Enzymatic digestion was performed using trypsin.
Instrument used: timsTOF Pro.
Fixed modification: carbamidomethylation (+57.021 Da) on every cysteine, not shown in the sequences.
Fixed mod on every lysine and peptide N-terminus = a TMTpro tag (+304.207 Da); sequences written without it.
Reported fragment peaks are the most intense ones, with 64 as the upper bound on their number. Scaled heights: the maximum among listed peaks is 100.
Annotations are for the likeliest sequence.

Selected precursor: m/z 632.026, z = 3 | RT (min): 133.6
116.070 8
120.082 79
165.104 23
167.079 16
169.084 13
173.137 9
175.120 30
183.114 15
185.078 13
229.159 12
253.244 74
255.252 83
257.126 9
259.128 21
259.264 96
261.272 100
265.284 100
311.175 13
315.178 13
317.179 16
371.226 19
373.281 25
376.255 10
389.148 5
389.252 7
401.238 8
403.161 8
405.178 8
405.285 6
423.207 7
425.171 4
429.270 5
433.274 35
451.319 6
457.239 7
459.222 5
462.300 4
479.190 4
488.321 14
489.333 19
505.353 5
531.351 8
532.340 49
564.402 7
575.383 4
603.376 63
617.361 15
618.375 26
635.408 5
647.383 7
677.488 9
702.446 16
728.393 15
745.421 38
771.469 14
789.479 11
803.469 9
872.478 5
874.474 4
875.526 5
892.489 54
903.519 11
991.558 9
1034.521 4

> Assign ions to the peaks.
120.082 = imm(F) | 175.120 = y1+ | 389.252 = y3+ | 405.178 = int. FQE | 433.274 = b1+ | 488.321 = y4+ | 532.340 = b2+ | 575.383 = a3+ | 603.376 = b3+ | 617.361 = y5+ | 702.446 = b4+ | 728.393 = y6-NH3+ | 745.421 = y6+ | 771.469 = b5-H2O+ | 789.479 = b5+ | 874.474 = y7-H2O+ | 875.526 = a6+ | 892.489 = y7+ | 903.519 = b6+ | 991.558 = y8+

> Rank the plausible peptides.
{"QVAVSNVFQEVTLR": "99%"}

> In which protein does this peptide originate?
Alpha/beta-tubulin-N-acetyltransferase 9 (Nat9, A0A9J7JY19), residues 195 to 208.